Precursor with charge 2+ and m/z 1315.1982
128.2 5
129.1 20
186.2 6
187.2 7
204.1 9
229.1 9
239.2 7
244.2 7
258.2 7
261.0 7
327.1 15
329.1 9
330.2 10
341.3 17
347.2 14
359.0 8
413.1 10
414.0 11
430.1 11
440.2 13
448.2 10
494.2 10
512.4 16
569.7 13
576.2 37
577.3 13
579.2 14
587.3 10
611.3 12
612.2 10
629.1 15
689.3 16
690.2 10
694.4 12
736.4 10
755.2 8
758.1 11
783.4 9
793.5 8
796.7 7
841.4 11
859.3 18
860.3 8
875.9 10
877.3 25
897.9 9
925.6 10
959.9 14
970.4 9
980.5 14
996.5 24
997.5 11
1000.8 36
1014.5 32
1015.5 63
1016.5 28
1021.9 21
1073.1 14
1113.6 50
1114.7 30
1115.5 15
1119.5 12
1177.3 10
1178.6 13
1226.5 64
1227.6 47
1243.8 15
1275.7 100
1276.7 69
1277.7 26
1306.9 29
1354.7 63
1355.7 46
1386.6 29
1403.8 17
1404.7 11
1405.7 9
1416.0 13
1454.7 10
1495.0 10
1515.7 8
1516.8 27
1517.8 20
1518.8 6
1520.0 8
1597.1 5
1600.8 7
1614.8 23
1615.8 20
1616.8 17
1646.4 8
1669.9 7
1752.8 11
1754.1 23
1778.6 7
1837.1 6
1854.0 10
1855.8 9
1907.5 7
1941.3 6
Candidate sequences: {"VTVETVFTHVLQPYPTQITQAEK": "99%"}
Error: +0.7 ppm | Matched intensity: 59% | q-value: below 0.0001 | Observed mass: 2628.382 Da
Peak assignments:
- y11, 1275.7
- y11 13C, 1276.7
- b11, 1226.5
- y9, 1015.5
- b12, 1354.7
- b10, 1113.6
- b11 13C, 1227.6
- b12 13C, 1355.7
- y5, 576.2
- y17^2, 1000.8
- b9, 1014.5
- b10 13C, 1114.7
- y12-NH3, 1386.6
- y9 13C, 1016.5
- y13, 1516.8
- b8 or y15^2, 877.3
- b9-H2O, 996.5
- b14, 1614.8
- y14, 1615.8
- y13 13C, 1517.8
- y1-H2O, 129.1
- y14 13C, 1616.8
- y12, 1403.8
- y6, 689.3
- y3, 347.2
- y10, 1178.6
- y5 13C, 577.3
- b6-H2O, 611.3
- y15, 1752.8
- y12 13C, 1404.7
- y3-NH3, 330.2
- y16, 1854.0
- y3-H2O, 329.1
- y2-H2O, 258.2
- y16-NH3, 1837.1

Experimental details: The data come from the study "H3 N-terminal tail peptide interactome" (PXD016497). Species sampled: Xenopus laevis. Experimental condition: material: egg extract; extract: biotinylated H3.3 N-terminal tail peptide pull-down, streptavidin beads. The proteins underwent trypsin digestion. The spectra come from Orbitrap Fusion, and fragmentation was by HCD. Fragment masses are of low resolution, good to about 0.5 m/z.